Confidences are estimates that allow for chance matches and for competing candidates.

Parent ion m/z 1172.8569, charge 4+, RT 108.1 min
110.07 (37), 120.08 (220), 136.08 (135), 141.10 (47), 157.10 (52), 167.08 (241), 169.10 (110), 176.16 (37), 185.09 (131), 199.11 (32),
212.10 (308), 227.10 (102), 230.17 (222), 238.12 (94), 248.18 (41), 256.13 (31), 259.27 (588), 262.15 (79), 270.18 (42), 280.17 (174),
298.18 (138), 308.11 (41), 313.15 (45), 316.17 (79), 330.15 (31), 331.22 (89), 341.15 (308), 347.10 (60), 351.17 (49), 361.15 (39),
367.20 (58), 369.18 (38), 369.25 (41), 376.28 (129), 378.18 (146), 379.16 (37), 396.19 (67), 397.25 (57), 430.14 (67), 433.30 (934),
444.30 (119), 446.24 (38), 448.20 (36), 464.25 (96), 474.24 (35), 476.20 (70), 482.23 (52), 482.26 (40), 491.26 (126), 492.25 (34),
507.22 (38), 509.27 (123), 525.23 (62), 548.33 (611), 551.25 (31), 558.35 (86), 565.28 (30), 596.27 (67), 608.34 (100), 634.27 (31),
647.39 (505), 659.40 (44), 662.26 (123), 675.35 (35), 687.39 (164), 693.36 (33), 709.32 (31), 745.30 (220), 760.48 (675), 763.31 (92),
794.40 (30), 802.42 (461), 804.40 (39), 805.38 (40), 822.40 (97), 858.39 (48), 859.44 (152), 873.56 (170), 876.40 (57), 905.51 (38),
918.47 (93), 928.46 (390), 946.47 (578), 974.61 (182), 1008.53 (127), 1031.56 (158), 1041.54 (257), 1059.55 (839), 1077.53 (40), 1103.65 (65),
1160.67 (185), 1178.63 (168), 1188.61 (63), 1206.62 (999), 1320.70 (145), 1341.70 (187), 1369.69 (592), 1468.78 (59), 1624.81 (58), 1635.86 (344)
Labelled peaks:
| m/z | ion |
|---|---|
| 376.28 | y1+ |
| 433.30 | y2+ |
| 548.33 | y3+ |
| 647.39 | y4+ |
| 760.48 | y5+ |
| 873.56 | y6+ |
| 974.61 | y7+ |
| 1103.65 | y8+ |
| 1160.67 | y9+ |
| 1320.70 | y10+ |
| 1635.86 | y13+ |
| 331.22 | b1+ |
| 444.30 | b2+ |
| 558.35 | b3+ |
| 687.39 | b4+ |
| 802.42 | b5+ |
| 859.44 | b6+ |
| 946.47 | b7+ |
| 1059.55 | b8+ |
| 1206.62 | b9+ |
| 1369.69 | b10+ |
| 1624.81 | b13+ |
| 928.46 | b7-H2O+ |
| 1041.54 | b8-H2O+ |
| 1188.61 | b9-H2O+ |
| 659.40 | a4+ |
| 918.47 | a7+ |
| 1031.56 | a8+ |
| 1178.63 | a9+ |
| 1341.70 | a10+ |
| 141.10 | int AP-CO |
| 157.10 | int PS-CO |
| 167.08 | int PS-H2O |
| 169.10 | int AP |
| 185.09 | int PS |
| 199.11 | int PE-CO |
| 212.10 | int NP |
| 227.10 | int PE |
| 238.12 | int PSA-H2O |
| 256.13 | int PSA |
| 280.17 | int PSL-H2O |
| 298.18 | int PSL |
| 308.11 | int FC[+57.0215] |
| 316.17 | int PAF |
| 341.15 | int PEN |
| 347.10 | int C[+57.0215]GE |
| 369.18 | int PSPS |
| 396.19 | int NPSP |
| 397.25 | int PSIV |
| 476.20 | int PAFC[+57.0215] |
| 482.23 | int PSAPE |
| 482.26 | int PSPSL |
| 509.27 | int PSLPN |
| 525.23 | int PENPS |
| 596.27 | int PSAPEN |
| 608.34 | int PNPSIV |
| 662.26 | int PAFC[+57.0215]GE |
| 120.08 | immonium F |
| 136.08 | immonium Y |
| 230.17 | whole tag |
Peptide matches:
1. [+229.1629]-TINEDGSLFYPSAPENPSPSLPNPSIVPAFC[+57.0215]GETILVN[+0.9840]GK[+229.1629] (0.99)
Modifications: a TMT 6/10/11-plex tag on the N-terminus, carbamidomethylation on C31, deamidation on N38 and a TMT 6/10/11-plex tag on K40
Elemental formula: C205[13C]8H329N47[15N]2O67S
Mass error: +4.5 ppm
Bond coverage: 22 of 39
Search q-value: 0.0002
Observed mass: 4687.398 Da
Residues whose order the peaks leave open: P11-A13, P14-V27, P28-F30

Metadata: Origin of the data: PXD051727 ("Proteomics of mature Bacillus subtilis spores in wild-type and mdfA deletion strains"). The sample was sourced from Bacillus subtilis PY79. Experimental condition: strain: PY79; material: mature spores; extract: high pH reversed-phase peptide fraction; fraction: 5. The protease here was trypsin. The instrument in this experiment was Orbitrap Fusion.